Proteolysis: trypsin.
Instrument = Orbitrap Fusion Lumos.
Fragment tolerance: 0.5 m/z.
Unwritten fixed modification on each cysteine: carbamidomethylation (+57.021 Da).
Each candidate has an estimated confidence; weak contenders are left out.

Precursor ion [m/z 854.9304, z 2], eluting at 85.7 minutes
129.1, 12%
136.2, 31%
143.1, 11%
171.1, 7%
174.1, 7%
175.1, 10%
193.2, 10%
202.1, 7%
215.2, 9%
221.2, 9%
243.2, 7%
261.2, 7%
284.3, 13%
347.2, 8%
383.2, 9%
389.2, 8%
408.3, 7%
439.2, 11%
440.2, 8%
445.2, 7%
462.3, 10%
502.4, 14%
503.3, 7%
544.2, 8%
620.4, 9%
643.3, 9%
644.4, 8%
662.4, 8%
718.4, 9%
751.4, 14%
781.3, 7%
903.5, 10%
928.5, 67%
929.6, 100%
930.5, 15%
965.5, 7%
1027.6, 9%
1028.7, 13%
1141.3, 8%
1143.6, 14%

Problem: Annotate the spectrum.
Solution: 175.1 = y1, 389.2 = y3, 502.4 = y4, 718.4 = y6, 928.5 = y8, 1027.6 = y9, 221.2 = b2, 439.2 = b3, 781.3 = b6, 193.2 = a2, 136.2 = immonium Y

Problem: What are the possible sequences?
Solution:
- GYW[Dioxidation]QDVPLTDILTR 0.90

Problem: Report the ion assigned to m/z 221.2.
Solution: That's b2 at m/z 221.2, in other words the first 2 residues (GY), charge 1+.

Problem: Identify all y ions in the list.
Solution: y1, y3, y4, y6, y8 and y9.

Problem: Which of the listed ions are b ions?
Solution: b2, b3 and b6.

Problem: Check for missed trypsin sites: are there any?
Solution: No site was missed.